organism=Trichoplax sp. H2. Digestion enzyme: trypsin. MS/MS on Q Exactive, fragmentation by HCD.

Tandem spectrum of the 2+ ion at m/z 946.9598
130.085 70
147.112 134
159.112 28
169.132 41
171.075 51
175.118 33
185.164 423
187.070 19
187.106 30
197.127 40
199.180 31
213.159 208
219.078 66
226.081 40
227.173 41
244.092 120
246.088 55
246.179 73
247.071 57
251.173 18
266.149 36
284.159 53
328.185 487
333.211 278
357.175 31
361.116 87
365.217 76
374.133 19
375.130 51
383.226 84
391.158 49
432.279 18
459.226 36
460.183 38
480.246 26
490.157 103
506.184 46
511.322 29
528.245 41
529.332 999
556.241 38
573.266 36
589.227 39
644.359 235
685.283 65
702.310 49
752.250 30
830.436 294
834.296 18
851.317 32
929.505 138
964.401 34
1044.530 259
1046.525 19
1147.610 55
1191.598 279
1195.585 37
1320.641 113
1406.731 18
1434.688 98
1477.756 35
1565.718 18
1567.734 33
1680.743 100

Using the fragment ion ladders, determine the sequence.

The precursor at m/z 946.9598, charge 2+, has a neutral mass of 1891.905 Da.

y ions, from the C-terminus, starting at water plus a proton (19.018):
y1 147.112: +128.094 = K
y2 246.179: +99.067 = V
y3 333.211: +87.032 = S
y4 432.279: +99.068 = V
y5 529.332: +97.053 = P
y6 644.359: +115.027 = D
y7 830.436: +186.077 = W
y8 929.505: +99.069 = V
y9 1044.530: +115.025 = D
y10 1191.598: +147.068 = F
y11 1320.641: +129.043 = E
y12 1434.688: +114.047 = N
y13 1565.718: +131.030 = M
y14 1680.743: +115.025 = D
From the last y ion to the whole peptide (MH+): 212.17 = maybe L/I + V; order not shown

b ladder from the N-terminus, baseline proton = 1.007:
b2 213.159: +212.152 = maybe L/I + V; order not shown
b3 328.185: +115.026 = D
b4 459.226: +131.041 = M
b5 573.266: +114.040 = N
b6 702.310: +129.044 = E
b8 964.401: +262.091 = maybe D + F, or M + M; order not shown

The steps fix (212.152 Da)DMNEFDVWDPVSVK, where a mass stands for residues that they leave open.

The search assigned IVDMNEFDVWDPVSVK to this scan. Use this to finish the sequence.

IV accounts for the 212.152 gap (calc. 212.152).
The whole peptide comes to 1891.903 Da, against 1891.905 measured.

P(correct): 0.99
Peak assignments: {"y1-NH3": 130.085, "y1": 147.112, "internal VS-CO": 159.112, "internal PV-CO": 169.132, "a2": 185.164, "internal VS": 187.106, "internal PV": 197.127, "b2": 213.159, "internal DM-CO": 219.078, "internal NE-H2O": 226.081, "internal NE": 244.092, "internal MN": 246.088, "y2": 246.179, "internal DM": 247.071, "internal PVS-H2O": 266.149, "internal PVS": 284.159, "b3": 328.185, "y3": 333.211, "internal DMN": 361.116, "internal MNE": 375.130, "internal PVSV": 383.226, "internal NEF": 391.158, "y4": 432.279, "b4": 459.226, "internal VDMN": 460.183, "internal DMNE": 490.157, "internal NEFD": 506.184, "y5-H2O": 511.322, "y5": 529.332, "b5-NH3": 556.241, "b5": 573.266, "y6": 644.359, "b6-NH3": 685.283, "b6": 702.310, "y7": 830.436, "y8": 929.505, "b8": 964.401, "y9": 1044.530, "y10": 1191.598, "y11": 1320.641, "y12": 1434.688, "y13": 1565.718, "y14": 1680.743}